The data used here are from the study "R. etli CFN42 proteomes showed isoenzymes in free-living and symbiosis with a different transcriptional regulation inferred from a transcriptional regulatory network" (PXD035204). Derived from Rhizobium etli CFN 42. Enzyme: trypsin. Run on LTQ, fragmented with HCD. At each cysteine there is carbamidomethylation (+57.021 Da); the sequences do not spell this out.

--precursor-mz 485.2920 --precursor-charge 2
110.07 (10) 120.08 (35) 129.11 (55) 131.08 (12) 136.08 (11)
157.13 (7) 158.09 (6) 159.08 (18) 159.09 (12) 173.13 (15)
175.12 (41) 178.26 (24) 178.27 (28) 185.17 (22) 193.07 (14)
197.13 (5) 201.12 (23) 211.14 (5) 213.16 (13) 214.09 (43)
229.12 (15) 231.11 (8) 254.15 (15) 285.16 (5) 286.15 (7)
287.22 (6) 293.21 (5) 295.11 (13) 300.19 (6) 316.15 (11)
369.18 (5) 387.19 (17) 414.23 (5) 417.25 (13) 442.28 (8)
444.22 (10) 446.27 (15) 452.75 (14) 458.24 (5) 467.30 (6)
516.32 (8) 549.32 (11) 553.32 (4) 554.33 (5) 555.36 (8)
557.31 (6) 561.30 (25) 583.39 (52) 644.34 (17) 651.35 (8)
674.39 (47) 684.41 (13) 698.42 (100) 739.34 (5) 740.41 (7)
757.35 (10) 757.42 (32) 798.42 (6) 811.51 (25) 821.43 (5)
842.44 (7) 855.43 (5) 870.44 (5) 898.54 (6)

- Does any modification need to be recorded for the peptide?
  No modification to report.

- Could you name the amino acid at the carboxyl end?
  Arginine (R).

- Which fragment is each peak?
  698.42	y6
583.39	y5
175.12	y1
811.51	y7
159.08	b2
387.19	b4
254.15	b3-18
131.08	a2
316.15	int(SID)
158.09	y1-17
898.54	y8
467.30	y4-17
369.18	b4-18

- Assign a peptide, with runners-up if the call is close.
  1. ASIDVPLVR [secure, 99%]

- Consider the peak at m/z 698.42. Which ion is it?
  Peak m/z 698.42 -> y6: the last 6 residues (DVPLVR), charge 1+.